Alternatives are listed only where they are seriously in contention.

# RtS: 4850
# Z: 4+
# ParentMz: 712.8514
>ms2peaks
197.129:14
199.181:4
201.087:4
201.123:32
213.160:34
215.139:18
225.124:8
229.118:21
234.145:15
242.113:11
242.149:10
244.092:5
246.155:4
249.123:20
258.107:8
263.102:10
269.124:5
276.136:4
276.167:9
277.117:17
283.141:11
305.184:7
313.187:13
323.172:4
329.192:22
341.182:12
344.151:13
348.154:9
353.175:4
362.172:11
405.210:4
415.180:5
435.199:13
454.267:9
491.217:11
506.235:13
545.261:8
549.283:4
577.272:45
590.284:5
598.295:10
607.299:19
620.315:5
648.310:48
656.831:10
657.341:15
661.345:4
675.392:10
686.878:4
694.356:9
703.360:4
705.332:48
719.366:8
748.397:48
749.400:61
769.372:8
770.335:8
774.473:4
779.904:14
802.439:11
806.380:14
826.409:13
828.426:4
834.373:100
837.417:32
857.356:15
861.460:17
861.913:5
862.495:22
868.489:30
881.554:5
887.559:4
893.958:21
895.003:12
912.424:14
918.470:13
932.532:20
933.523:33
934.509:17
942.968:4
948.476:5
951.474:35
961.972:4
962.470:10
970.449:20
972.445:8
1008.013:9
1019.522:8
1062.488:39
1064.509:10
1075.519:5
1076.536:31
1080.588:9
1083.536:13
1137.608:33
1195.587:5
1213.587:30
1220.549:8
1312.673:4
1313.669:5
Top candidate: RYDAAAGELDIDFVVHGTGPATTWASK, probability 99%
Modifications: none; Chemical formula: C127H190N34O41; Calculated mass: 2847.3828 Da; Error: -2.2 ppm; Cleavages seen: 17 of 26; From protein: Iron-chelator utilization protein (MXAN_3639, Q1D697); Protein positions: 95-121
Explained peaks: b8 (834.373) | b7 (705.332) | b6 (648.310) | b5 (577.272) | b10 (1062.488) | y18++ (951.474) | y16++ (837.417) | y11 (1076.536) | y12 (1213.587) | y17++ (893.958) | y12++ (607.299) | y2 (234.145) | y15++ (779.904) | a8 (806.380) | b4 (506.235) | b3 (435.199) | y9 (918.470) | internal-DIDF (491.217) | internal-DFV (362.172) | y12-H2O++ (598.295) | y13++ (656.831) | y19++ (1008.013) | y10 (1019.522) | internal-DAA (258.107) | y3 (305.184) | y12-H2O (1195.587) | internal-GELD (415.180) | a6 (620.315) | y13 iso1 (1313.669) | y18-NH3++ (942.968) | y13 (1312.673)

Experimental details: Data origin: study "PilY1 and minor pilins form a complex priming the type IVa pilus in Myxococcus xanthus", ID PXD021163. The sample material stems from Myxococcus xanthus DK 1622. The digest was prepared with trypsin. The measurements were made on Q Exactive.